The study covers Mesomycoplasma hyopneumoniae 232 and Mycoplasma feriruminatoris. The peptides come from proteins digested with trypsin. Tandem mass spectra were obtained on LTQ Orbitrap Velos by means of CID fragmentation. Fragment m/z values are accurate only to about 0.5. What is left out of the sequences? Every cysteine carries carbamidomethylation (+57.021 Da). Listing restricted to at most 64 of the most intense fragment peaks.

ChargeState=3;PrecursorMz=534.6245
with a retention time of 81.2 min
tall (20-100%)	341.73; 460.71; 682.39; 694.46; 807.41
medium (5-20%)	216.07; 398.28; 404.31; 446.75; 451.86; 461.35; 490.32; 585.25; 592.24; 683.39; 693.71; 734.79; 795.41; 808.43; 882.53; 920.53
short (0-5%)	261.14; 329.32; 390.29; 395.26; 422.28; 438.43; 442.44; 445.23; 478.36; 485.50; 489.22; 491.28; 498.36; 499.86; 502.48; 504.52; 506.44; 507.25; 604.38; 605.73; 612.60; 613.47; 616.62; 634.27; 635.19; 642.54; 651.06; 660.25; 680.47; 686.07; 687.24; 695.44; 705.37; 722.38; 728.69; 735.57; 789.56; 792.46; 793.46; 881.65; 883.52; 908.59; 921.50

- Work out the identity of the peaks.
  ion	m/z
y3	422.28
y4	585.25
y5	682.39
y5²⁺	341.73
y6	795.41
y6²⁺	398.28
y7	908.59
b2	216.07
b7	807.41
b7²⁺	404.31
b8	920.53
b8²⁺	460.71
b8-H2O²⁺	451.86
y5 M+1	683.39
b7 M+1	808.43
b8 M+1	921.50

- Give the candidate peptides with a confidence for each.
  SKTETFIIPYFQK
Assignment confidence: near certain, 99%

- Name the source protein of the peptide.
  P146 adhesin like-protein, p97 paralog (p146, Q5ZZM3, Mesomycoplasma hyopneumoniae), residues 578 to 590.

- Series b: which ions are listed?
  b2, b7 and b8.

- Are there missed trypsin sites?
  Cleavage did not occur after K2; the total is 1.